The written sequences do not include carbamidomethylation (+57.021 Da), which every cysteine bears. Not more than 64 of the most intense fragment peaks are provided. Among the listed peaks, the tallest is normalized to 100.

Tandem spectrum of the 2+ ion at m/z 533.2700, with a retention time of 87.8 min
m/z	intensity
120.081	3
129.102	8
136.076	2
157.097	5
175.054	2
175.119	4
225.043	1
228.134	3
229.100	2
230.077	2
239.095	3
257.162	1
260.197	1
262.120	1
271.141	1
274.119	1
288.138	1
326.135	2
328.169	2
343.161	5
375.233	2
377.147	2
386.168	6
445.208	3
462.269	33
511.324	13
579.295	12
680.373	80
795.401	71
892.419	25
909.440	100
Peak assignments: 175.119 y1, 375.233 y3, 462.269 y4, 680.373 y6, 795.401 y7, 909.440 y8, 157.097 b1, 271.141 b2, 386.168 b3, 257.162 y2-NH3, 892.419 y8-NH3, 129.102 a1, 230.077 int(ND), 377.147 int(NDF), 120.081 immonium F
Best match: (carb)-LNDFASTVR
Estimated confidence: highly likely, 85%
Competing matches: none close
Precursor error: +0.4 ppm; Intensity explained: 86%; Bond coverage: 6 of 8; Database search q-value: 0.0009; Protein match: Cytochrome c oxidase subunit 5A, mitochondrial (COX5A, P20674); Position in protein: 99-107; Stretches of unproven order: F4-A5, T7-V8

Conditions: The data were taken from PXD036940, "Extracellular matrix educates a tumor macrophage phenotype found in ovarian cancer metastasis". Organism(s): Homo sapiens. Recorded for this sample: clinical group: ovarian cancer metastasis; extract: ECM enrichment, urea solubilization, trypsin digest. Cleaved with trypsin. Acquisition was done on Q Exactive.